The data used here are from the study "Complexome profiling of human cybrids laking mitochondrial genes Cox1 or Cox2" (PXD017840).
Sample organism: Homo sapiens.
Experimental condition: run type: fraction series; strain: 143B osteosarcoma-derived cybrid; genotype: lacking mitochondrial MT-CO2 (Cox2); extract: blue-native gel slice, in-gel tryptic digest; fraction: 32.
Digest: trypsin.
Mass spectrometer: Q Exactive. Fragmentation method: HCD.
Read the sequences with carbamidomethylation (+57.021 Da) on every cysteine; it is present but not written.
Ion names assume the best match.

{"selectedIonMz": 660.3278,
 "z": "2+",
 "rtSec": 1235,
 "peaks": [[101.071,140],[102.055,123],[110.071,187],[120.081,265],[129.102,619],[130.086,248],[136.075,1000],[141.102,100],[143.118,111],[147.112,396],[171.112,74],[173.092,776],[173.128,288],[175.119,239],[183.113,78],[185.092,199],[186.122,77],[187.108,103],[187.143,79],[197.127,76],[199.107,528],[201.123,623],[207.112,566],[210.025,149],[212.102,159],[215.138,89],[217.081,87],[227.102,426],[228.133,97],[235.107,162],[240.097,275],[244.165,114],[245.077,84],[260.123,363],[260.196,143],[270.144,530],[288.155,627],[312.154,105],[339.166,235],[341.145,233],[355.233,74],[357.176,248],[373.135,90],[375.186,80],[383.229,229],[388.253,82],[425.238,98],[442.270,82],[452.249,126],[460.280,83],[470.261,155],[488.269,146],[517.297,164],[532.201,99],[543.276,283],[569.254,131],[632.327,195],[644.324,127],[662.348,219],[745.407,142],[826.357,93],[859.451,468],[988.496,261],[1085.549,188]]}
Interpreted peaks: 101.07 [immonium Q], 102.06 [immonium E], 129.10 [y1-H2O], 130.09 [y1-NH3], 136.08 [immonium Y], 147.11 [y1], 207.11 [a2], 235.11 [b2], 260.20 [y2], 339.17 [int ENL-H2O], 341.15 [int PEN], 357.18 [int ENL], 373.14 [int DEQ], 388.25 [y3], 517.30 [y4], 543.28 [y9^2], 569.25 [int PENLD], 632.33 [y5], 745.41 [y6], 859.45 [y7], 988.50 [y8], 1085.55 [y9]
What it could be:
  YAPENLDEQIK - 99%
Calculated monoisotopic mass: 1318.6405 Da; Backbone bonds with an ion: 9 of 10; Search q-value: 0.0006; Protein match: Complex I assembly factor ACAD9, mitochondrial (ACAD9, Q9H845); Observed mass: 1318.641 Da; Order not shown by the fragments: Y1-A2